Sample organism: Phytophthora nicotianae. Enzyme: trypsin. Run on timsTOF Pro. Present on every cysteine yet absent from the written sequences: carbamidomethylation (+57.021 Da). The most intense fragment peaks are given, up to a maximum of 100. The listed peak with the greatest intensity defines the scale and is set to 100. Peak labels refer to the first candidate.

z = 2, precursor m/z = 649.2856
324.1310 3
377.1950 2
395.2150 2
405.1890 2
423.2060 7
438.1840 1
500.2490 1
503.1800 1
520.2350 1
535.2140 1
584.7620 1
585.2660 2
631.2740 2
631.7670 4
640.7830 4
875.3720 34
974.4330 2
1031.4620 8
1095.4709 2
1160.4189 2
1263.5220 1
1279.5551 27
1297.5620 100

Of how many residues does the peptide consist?
It has 11 residues.

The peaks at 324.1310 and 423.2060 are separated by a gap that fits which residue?
Between the peaks lies a gap of 99.0750, matching valine (V), for which the residue mass is 99.0684.

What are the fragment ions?
y4 520.2350, y7 875.3720, y7^2 438.1840, y8 974.4330, y9 1031.4620, y10^2 584.7620, b3 324.1310, b4 423.2060, b4-H2O 405.1890, b6-H2O 631.2740, precursor 1297.5620, y10^2 isotope 585.2660

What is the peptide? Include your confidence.
EHGVPEEGCQR
Probability correct: 99%
Runners-up: none

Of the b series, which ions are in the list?
b3 and b4.

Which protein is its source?
cathepsin X (AM587_10013602, A0A0W8CD52), residues 150 to 160 (other genes whose proteins hold it: 2).

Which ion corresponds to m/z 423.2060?
m/z 423.2060 is b4: the first 4 residues (EHGV), charge 1+.